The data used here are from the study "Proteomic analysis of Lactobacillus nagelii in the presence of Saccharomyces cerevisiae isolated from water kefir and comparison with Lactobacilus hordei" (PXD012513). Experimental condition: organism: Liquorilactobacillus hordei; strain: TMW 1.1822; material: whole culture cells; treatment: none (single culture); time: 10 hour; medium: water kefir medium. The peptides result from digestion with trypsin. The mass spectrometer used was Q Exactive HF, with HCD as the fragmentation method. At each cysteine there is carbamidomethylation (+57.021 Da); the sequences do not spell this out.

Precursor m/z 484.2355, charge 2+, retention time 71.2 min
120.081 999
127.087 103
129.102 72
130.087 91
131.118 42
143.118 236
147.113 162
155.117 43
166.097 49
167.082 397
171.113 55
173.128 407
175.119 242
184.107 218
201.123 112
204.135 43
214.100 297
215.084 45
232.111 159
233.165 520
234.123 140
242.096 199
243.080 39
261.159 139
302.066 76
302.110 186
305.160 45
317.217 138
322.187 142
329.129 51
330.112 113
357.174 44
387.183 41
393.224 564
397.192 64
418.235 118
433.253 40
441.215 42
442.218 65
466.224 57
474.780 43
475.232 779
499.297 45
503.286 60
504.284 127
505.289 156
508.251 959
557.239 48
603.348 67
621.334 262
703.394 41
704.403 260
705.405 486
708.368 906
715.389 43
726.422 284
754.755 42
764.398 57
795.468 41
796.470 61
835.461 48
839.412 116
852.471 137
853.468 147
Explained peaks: 175.119 is y1 | 322.187 is y2 | 393.224 is y3 | 508.251 is y4 | 621.334 is y5 | 708.368 is y6 | 839.412 is y7 | 305.160 is y2-NH3 | 242.096 is b2-H2O | 243.080 is b2-NH3 | 329.129 is b3-H2O | 330.112 is b3-NH3 | 557.239 is b5-H2O | 232.111 is a2 | 475.232 is precursor-H2O^2+ | 173.128 is int. SL-CO | 201.123 is int. SL | 120.081 is imm. F
Possible sequences:
1. QMSLDAFR, high, 99%
Modifications: none
Elemental formula: C41H66N12O13S
Precursor error: -2.9 ppm
Cleavages seen: 7 of 7
Taxon: Liquorilactobacillus hordei